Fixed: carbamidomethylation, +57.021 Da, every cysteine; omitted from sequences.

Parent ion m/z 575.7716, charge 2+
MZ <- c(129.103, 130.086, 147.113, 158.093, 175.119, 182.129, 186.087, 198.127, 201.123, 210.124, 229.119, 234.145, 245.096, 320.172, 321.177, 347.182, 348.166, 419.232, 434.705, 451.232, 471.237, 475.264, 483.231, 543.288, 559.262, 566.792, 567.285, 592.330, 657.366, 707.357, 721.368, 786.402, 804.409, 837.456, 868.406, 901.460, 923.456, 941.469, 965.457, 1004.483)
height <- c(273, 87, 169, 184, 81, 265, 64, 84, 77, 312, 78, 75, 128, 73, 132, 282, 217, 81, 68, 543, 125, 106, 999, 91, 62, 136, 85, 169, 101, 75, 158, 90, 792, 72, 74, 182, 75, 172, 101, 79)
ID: NAPM(+15.99)M(+15.99)VAQTR, probability 99%
Calculated mass: 1149.5271 Da
Precursor error: +1.4 ppm
Explained intensity: 49%
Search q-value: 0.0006
Source protein: Tektin (TEKT2, A0A2B4RV14)
Location: 308-317
Neutral mass: 1149.529 Da
Peak annotations: a2 (158.093), y1 (175.119), b2 (186.087), y7^2 (434.705), y8-64^2 (451.232), y4 (475.264), y8^2 (483.231), y6-64 (657.366), y6 (721.368), y7-64 (804.409), y7 (868.406), y8-64 (901.460), y8 (965.457)

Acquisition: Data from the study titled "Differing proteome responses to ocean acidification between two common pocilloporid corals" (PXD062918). Species: Stylophora pistillata. Sample details: material: whole body tissue; treatment: seawater pCO2 ~480 ppm (control); time: 62 days; medium: seawater at 28 C; method: Q Exactive HF, label-free. The protease used was trypsin. Fragmentation type: HCD.